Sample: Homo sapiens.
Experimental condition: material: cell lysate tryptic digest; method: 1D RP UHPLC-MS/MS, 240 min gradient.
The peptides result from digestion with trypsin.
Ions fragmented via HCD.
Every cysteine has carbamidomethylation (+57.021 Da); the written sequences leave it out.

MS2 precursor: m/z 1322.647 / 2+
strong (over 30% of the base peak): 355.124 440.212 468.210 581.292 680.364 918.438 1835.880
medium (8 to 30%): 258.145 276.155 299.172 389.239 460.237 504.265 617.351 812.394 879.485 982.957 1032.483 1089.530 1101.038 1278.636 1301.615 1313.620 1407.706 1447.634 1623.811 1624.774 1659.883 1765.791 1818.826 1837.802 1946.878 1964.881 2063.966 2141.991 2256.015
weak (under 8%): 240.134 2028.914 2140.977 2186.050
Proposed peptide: (-17.03)-QENILVEPDTDEQRDYVIDLEK, probability 99%
Mods: cyclisation to pyroglutamate on the N-terminus | Calculated monoisotopic mass: 2643.2552 Da | Explained intensity: 83% | Backbone bonds with an ion: 12 of 21 | Source protein: DNA replication complex GINS protein SLD5 (GINS4, Q9BRT9) | Location: 179-200 | Organism: Homo sapiens | Neutral mass: 2643.279 Da | Residues whose order the peaks leave open: Q1-N3, P8-D9, T10-D11, E12-D15, Y16-V17, E21-K22
Fragment annotation:
y2 +EK 276.155
y3 +L 389.239
y4 +D 504.265
y5 +I 617.351
y7 +YV 879.485
y11 1407.706
y13 +TD 1623.811
y13^2 812.394
y15 +PD 1835.880
y15^2 918.438
y16 +E 1964.881
y16^2 982.957
y17 +V 2063.966
y17^2 1032.483
b3 +(-17.03)-QEN 355.124
b4 +I 468.210
b5 +L 581.292
b6 +V 680.364
b15 1765.791
b18 +YVI 2140.977
b19 +D 2256.015
y2-H2O 258.145
y15-NH3 1818.826
y16-H2O 1946.878
a4 440.212
precursor-H2O^2 1313.620
b18+i 2141.991